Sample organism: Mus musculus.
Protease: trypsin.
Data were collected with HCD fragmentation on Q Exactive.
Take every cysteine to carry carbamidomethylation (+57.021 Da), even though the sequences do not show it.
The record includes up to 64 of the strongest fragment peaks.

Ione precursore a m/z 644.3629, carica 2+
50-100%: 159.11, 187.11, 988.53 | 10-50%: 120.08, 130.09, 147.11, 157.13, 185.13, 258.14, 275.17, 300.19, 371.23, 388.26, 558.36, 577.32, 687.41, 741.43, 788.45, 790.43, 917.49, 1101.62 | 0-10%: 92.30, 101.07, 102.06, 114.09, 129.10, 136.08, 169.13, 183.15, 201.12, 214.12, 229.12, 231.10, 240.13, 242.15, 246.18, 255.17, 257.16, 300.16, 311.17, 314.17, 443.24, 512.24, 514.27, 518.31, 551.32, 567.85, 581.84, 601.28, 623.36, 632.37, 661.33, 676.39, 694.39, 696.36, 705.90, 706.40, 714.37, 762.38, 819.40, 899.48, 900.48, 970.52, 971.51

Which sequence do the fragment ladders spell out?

With m/z 644.3629 and charge 2+, the precursor has a neutral mass of 1286.711 Da.

Starting from water plus a proton (19.018), the y series reads from the C-terminus:
y1 147.11: +128.09 = K
y2 275.17: +128.06 = Q
y3 388.26: +113.09 = L/I
y5 558.36: +170.10 = a gap consistent with A + V, or G + L/I
y6 687.41: +129.05 = E
y7 788.45: +101.04 = T
y8 917.49: +129.04 = E
y9 988.53: +71.04 = A
y10 1101.62: +113.09 = L/I
End of the y ladder to MH+: 186.10 = a gap consistent with W, or S + V

The b series is read from the N-terminus and starts from a proton (1.007):
b2 187.11: +186.10 = a gap consistent with S + V
b3 300.19: +113.08 = L/I
b4 371.23: +71.04 = A
b? 900.48: +529.25 = a gap that this step does not resolve
Taking water and the last b ion from MH+ leaves 369.23 = a gap that this step does not resolve

So far the sequence reads <186.10>LAETE<170.10>LQK, with masses in place of the unread parts. Each L may be isoleucine.

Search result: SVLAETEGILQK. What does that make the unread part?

186.10: SV, 186.100 by calculation
170.10: GI, 170.106 by calculation
Its calculated mass is 1286.708 Da, and the precursor gives 1286.711.

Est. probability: 99%
Fragment ions:
147.11  y(1)
275.17  y(2)
388.26  y(3)
558.36  y(5)
687.41  y(6)
788.45  y(7)
917.49  y(8)
988.53  y(9)
1101.62  y(10)
551.32  y(10)²⁺
187.11  b(2)
300.19  b(3)
371.23  b(4)
900.48  b(9)
129.10  y(1)-H2O
130.09  y(1)-NH3
257.16  y(2)-H2O
258.14  y(2)-NH3
899.48  y(8)-H2O
970.52  y(9)-H2O
971.51  y(9)-NH3
159.11  a(2)
157.13  internal LA-CO
185.13  internal LA
231.10  internal ET
242.15  internal LQ
314.17  internal LAE
101.07  immonium Q
102.06  immonium E